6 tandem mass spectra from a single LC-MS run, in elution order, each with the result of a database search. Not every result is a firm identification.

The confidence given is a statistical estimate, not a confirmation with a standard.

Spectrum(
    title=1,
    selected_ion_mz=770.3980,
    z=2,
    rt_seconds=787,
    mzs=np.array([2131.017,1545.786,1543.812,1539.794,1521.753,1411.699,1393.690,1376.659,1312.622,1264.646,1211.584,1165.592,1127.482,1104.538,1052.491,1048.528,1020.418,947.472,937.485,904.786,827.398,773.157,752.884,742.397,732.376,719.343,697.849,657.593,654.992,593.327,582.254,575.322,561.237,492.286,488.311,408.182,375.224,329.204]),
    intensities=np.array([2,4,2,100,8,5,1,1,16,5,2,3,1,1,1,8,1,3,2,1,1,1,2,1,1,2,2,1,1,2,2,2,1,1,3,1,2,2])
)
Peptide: KVTYTSQEDLVEK 99%
Fragment ions: 1539.794 = parent | 1312.622 = y11 | 1048.528 = y9 | 1264.646 = b11 | 1411.699 = y12 | 1165.592 = b10 | 488.311 = y4 | 947.472 = y8 | 1211.584 = y10 | 697.849 = y12-NH3²⁺ | 575.322 = b5-H2O | 375.224 = y3 | 593.327 = b5 | 492.286 = b4 | 1376.659 = b12-NH3 | 732.376 = y6 | 1052.491 = b9 | 1393.690 = b12

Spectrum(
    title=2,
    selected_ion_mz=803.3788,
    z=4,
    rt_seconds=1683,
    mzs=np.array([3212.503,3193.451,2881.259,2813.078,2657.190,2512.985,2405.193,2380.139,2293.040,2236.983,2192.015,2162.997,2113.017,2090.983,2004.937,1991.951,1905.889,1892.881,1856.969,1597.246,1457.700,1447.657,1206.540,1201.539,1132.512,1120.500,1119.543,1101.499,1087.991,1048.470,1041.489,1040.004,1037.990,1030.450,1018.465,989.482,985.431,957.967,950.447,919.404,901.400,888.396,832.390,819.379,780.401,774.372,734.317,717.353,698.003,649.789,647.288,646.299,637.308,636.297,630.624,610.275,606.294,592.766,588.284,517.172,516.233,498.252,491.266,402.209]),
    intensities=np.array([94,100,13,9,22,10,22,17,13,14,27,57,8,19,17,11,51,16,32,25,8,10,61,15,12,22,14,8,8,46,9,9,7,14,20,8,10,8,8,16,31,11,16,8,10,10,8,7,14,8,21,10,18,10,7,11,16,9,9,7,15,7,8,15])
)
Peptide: LKC[Carbamidomethyl]DEWSVNSVGKIEC[Carbamidomethyl]VSAE[Dehydrated]TTEDC[Carbamidomethyl]IAK 15%; alternatively LKC[Carbamidomethyl]DEWSVNSVGKIEC[Carbamidomethyl]VSAET[Dehydrated]TEDC[Carbamidomethyl]IAK 10%; alternatively LKC[Carbamidomethyl]DEWSVNSVGKIEC[Carbamidomethyl]VSAETT[Dehydrated]EDC[Carbamidomethyl]IAK 10%; alternatively LKC[Carbamidomethyl]DEWSVNSVGKIEC[Carbamidomethyl]VSAETTE[Dehydrated]DC[Carbamidomethyl]IAK 5%
The fragments leave the site open.
Fragment ions (top candidate): 1206.540 = y11 | 2162.997 = b19 | 1905.889 = b16 | 1048.470 = y9 | 901.400 = b7-H2O | 1018.465 = b8 | 2004.937 = b17 | 919.404 = b7 | 606.294 = y5 | 1892.881 = y17 | 1201.539 = b10-H2O | 1030.450 = y9-H2O | 698.003 = b18³⁺ | 1132.512 = b9 | 1991.951 = y18 | 610.275 = b10²⁺ | 646.299 = b5 | 588.284 = y5-H2O | 1040.004 = y19²⁺ | 491.266 = y4 | 1101.499 = y10-H2O | 1037.990 = b18-NH3²⁺

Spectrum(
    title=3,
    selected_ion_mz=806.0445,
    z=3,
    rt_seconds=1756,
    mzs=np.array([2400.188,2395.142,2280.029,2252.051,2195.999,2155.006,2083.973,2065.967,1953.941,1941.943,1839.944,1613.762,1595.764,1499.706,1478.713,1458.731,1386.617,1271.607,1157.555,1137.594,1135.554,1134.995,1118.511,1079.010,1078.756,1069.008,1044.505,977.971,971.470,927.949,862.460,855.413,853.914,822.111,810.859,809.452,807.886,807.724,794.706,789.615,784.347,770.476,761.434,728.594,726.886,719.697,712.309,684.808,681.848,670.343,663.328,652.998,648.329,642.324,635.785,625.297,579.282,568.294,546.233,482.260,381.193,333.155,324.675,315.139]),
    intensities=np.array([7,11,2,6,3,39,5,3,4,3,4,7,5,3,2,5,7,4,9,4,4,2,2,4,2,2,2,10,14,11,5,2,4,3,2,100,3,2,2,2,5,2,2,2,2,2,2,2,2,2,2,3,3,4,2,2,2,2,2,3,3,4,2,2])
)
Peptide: FNAETFTFHADIC[Carbamidomethyl]TLSEKER 85%
Fragment ions: 2155.006 = y18 | 977.971 = y16²⁺ | 2252.051 = y19-NH3 | 2083.973 = y17 | 862.460 = y7 | 853.914 = y14²⁺ | 333.155 = b3 | 2065.967 = y17-H2O | 648.329 = y5 | 1069.008 = y18-H2O²⁺ | 568.294 = y9²⁺

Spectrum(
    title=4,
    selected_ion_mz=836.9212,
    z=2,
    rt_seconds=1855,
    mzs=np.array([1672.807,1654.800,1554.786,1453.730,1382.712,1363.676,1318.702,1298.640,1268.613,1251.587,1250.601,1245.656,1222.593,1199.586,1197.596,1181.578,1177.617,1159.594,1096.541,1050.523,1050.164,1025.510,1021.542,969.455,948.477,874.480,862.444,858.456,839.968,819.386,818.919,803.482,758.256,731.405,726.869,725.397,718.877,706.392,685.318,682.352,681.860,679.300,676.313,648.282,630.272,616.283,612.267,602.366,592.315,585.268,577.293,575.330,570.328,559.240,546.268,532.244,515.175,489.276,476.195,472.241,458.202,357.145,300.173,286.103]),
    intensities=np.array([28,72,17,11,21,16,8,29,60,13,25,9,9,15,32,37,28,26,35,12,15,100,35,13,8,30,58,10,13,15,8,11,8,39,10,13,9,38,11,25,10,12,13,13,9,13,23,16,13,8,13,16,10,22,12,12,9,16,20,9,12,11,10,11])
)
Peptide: VELLHNPAFC[Carbamidomethyl]SLATT 80%
Fragment ions: 1268.613 = b11 | 706.392 = b6 | 1181.578 = b10 | 1021.542 = b9 | 874.480 = b8 | 682.352 = b12-H2O²⁺ | 1250.601 = b11-H2O | 476.195 = internal PAFC[Carbamidomethyl] | 1363.676 = b12-H2O | 1251.587 = b11-NH3 | 676.313 = internal PAFC[Carbamidomethyl]SL | 726.869 = b13²⁺

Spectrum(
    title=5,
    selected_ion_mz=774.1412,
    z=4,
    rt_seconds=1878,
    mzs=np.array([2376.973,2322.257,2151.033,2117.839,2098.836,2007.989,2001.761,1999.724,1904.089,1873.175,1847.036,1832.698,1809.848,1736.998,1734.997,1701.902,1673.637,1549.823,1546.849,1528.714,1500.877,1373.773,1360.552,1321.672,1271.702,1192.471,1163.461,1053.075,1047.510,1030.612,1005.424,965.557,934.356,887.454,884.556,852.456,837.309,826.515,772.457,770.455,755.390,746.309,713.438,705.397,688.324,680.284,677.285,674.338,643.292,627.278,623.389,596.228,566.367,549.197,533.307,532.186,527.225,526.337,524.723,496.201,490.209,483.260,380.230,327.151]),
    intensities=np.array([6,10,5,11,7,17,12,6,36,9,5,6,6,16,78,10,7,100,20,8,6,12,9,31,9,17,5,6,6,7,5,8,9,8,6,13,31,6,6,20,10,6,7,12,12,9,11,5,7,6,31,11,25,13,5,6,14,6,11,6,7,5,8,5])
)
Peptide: KC[Carbamidomethyl]C[Carbamidomethyl]VEC[Carbamidomethyl]PPC[Carbamidomethyl]PAPPVAGPSVFLFPPK[Carbamidomethyl]PK 35%
Fragment ions: 1734.997 = y16 | 837.309 = b6 | 623.389 = y5 | 770.455 = y6 | 596.228 = b9²⁺ | 677.285 = b5 | 934.356 = b7 | 380.230 = internal PPK[Carbamidomethyl] | 1030.612 = y8 | 526.337 = y4 | 533.307 = internal PAPPVA

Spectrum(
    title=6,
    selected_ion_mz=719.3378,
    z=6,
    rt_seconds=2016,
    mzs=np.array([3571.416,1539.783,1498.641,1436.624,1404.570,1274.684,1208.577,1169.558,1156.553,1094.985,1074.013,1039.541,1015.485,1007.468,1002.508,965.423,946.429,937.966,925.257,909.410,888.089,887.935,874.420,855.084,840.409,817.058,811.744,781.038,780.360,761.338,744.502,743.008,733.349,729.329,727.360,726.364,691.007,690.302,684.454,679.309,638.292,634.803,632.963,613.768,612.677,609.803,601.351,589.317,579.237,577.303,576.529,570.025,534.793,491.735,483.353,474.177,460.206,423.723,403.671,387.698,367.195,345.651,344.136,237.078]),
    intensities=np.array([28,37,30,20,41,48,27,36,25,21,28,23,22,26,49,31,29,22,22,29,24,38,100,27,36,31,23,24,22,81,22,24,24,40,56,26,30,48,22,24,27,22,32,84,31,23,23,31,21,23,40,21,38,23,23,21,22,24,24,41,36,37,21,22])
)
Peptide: FRC[Carbamidomethyl]PEALFQPSFLGMESC[Carbamidomethyl]GIHETTFNSIM[Oxidation]KC[Carbamidomethyl]DVDIR as its M+2 isotope 25%; alternatively FRC[Carbamidomethyl]PEALFQPSFLGM[Oxidation]ESC[Carbamidomethyl]GIHETTFNSIMKC[Carbamidomethyl]DVDIR as its M+2 isotope 15%; alternatively FRC[Carbamidomethyl]PEALFQP[Oxidation]SFLGMESC[Carbamidomethyl]GIHETTFNSIMKC[Carbamidomethyl]DVDIR as its M+2 isotope 10%
The fragments leave the site open.
Fragment ions (top candidate): 874.420 = b7 | 761.338 = b6 | 690.302 = b5 | 345.651 = b5²⁺ | 733.349 = a6

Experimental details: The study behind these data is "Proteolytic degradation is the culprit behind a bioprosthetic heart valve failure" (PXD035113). The sample was obtained from Homo sapiens. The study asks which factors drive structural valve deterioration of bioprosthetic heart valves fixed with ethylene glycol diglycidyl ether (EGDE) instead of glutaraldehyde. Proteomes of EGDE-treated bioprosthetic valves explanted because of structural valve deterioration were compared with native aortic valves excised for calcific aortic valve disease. The digestion used trypsin. Measured on maXis.